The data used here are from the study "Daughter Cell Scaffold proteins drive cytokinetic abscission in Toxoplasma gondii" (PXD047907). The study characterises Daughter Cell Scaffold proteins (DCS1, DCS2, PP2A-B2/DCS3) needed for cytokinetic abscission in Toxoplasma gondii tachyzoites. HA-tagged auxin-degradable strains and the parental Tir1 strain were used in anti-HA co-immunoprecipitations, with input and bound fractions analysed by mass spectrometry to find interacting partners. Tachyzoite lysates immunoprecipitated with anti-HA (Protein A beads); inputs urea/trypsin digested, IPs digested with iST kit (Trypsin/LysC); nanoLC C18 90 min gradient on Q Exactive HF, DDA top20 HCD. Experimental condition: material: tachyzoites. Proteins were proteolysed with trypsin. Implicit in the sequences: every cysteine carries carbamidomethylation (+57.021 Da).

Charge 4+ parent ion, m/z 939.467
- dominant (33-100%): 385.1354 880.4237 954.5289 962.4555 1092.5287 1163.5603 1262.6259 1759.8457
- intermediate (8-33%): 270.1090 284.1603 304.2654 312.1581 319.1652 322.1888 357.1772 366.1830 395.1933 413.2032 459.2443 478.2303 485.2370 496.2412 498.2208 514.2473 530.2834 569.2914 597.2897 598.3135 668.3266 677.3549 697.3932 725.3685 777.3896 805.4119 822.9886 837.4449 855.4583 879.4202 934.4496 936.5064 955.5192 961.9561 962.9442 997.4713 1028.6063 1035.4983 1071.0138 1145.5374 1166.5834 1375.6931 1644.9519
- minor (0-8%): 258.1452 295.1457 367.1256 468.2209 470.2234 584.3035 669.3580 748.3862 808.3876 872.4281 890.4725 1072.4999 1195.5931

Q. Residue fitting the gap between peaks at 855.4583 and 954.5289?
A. The gap equals 99.0706 and corresponds to valine (V), which has a residue mass of 99.0684.

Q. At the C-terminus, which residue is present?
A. Arginine (R)

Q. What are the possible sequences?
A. LQQDLVSAVPDVTTFFAYPGDDIVAGTEGAFAHFR [0.99]

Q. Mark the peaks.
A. 258.1452: int(VSA); 270.1090: int(PGD); 295.1457: int(FF); 312.1581: y8+++; 322.1888: y2; 357.1772: int(QDL); 366.1830: y6-NH3++; 385.1354: int(PGDD); 413.2032: int(PDVT); 459.2443: y3; 485.2370: b4; 498.2208: int(PGDDI); 514.2473: int(PDVTT); 530.2834: y4; 597.2897: int(PGDDIV); 598.3135: b5; 677.3549: y5; 697.3932: b6; 748.3862: y6; 805.4119: y7; 837.4449: b8-H2O; 855.4583: b8; 880.4237: y17++; 934.4496: y8; 936.5064: b9-H2O; 954.5289: b9; 961.9561: y18++; 962.4555: y18++ iso1; 997.4713: y19++; 1035.4983: y9; 1071.0138: y20++; 1092.5287: y10; 1145.5374: y11-H2O; 1163.5603: y11; 1166.5834: b11; 1262.6259: y12; 1375.6931: y13; 1759.8457: y17

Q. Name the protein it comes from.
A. protein-serine/threonine phosphatase (TGGT1_282055, S7UW79), residues 351 to 385.

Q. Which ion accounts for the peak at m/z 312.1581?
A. m/z 312.1581 is identified as y8+++, representing the last 8 residues (EGAFAHFR), charge 3+.

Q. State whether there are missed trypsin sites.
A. Zero.

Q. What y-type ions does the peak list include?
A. y2, y3, y4, y5, y6, y7, y8, y9, y10, y11, y12, y13, y17, y18, y19 and y20.